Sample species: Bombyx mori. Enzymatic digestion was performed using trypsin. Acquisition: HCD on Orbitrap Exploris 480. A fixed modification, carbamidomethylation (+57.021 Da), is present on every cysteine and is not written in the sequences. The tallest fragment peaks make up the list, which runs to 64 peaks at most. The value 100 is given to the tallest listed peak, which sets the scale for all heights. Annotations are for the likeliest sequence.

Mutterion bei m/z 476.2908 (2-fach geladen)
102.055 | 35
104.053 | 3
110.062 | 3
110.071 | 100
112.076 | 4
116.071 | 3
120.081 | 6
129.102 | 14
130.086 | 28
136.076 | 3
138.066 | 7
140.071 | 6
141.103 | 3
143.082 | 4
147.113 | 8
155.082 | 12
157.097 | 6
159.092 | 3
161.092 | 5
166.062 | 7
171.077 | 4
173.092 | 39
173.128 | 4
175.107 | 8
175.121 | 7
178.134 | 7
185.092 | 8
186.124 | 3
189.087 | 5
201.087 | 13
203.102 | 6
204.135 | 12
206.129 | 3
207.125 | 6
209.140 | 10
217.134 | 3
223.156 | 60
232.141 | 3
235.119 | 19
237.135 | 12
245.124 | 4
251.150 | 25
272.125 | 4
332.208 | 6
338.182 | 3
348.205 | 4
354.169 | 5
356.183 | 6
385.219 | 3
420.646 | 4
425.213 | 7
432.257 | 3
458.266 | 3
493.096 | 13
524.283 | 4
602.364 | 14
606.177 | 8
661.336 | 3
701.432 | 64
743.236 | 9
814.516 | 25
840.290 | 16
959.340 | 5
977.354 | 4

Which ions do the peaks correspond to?
175.121 y1 +R; 602.364 y5; 701.432 y6 +V; 814.516 y7 +I; 251.150 b2 +HI; 385.219 y3-NH3; 332.208 b3-H2O; 217.134 b4-H2O++; 223.156 a2; 110.071 imm H

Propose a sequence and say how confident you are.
{"HIVTVNIR": "99%"}

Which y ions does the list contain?
y1, y5, y6 and y7.

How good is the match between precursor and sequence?
Theoretical m/z = 476.2904, thus error = +0.9 ppm.